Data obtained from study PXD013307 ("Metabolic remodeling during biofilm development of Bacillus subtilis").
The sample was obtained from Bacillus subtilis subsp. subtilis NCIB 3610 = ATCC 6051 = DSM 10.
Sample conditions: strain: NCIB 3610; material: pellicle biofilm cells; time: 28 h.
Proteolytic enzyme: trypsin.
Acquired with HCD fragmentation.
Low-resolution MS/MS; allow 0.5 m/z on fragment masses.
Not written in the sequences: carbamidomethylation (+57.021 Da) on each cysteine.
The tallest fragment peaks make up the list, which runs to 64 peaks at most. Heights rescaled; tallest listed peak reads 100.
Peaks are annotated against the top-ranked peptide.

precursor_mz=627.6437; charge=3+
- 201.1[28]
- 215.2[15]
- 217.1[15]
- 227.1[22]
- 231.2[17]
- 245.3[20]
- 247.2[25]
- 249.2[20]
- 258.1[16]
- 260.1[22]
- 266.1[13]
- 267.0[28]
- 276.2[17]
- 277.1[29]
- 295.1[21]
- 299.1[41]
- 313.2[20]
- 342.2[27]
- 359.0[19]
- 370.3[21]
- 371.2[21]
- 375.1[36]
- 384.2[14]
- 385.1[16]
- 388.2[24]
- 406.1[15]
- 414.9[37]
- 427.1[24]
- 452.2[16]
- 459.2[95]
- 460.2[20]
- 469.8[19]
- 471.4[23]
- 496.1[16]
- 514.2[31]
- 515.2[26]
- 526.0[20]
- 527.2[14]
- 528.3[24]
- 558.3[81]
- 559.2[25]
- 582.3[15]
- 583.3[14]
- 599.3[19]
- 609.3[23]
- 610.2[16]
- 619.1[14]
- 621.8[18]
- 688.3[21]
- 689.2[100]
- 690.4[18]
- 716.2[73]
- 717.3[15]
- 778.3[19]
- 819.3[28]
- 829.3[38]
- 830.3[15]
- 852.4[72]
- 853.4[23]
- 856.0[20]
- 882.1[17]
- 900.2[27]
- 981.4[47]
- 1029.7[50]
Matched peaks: b2 247.2, y2 260.1, b3 375.1, y3 388.2, y4 459.2, y4 iso1 460.2, y5 558.3, y5 iso1 559.2, parent-H2O^3 621.8, y6 689.2, y6 iso1 690.4, b6 716.2, b6 iso1 717.3, b7 829.3, b7 iso1 830.3, y7 852.4, y7 iso1 853.4, b8 900.2, y8 981.4
Likeliest peptide: VM(ox)QPEDLAEYMVAQLK
Match confidence: 99%
Competing matches: none
Molecular formula: C82H133N19O27S2 | Theoretical neutral mass: 1879.9060 Da | Matched intensity: 45% | Bond coverage: 11 of 15 | From protein: Uncharacterized oxidoreductase YoxD (yoxD, P14802) | Location: 206-221 | Protein's organism: Bacillus subtilis | Measured neutral mass: 1879.909 Da | Order not fixed by the main ion series: V1-M2, P4-D6, L15-K16